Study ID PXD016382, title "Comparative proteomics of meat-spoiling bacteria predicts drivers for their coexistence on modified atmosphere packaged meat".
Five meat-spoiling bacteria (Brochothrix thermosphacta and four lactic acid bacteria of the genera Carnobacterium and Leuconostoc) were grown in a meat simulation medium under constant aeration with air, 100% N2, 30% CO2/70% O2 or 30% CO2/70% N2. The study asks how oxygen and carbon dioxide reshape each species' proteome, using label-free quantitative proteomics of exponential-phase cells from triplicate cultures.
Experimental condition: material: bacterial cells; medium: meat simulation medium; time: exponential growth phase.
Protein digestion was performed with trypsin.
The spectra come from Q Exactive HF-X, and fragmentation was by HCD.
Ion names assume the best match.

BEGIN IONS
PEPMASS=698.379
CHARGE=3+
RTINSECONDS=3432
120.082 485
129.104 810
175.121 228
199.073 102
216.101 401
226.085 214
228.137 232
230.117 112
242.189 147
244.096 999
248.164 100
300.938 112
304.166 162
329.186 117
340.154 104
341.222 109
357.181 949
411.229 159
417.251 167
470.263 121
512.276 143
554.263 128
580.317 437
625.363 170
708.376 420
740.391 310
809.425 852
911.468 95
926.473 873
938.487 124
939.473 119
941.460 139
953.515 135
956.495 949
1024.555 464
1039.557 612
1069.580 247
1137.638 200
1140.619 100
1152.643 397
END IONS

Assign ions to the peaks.
y1 175.121; y2 304.166; y3 417.251; y4 580.317; y5 708.376; y6 809.425; y7 956.495; y8 1069.580; y9 1140.619; y16^2 926.473; b2 242.189; b9 953.515; b10 1024.555; b11 1137.638; y7-H2O 938.487; y7-NH3 939.473; NL internal 228.137; TQ internal 230.117; PDNNL internal 554.263; F immonium 120.082

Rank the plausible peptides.
#1 IKPDNNLSAALFTQYLER	near certain
Probably mixed in: NELLWDLTYTK [z=2] - b2 244.096; y2 248.164; b3 357.181; y3 411.229; b4 470.263; y4 512.276; y5 625.363; y6 740.391; y8 1039.557; y9 1152.643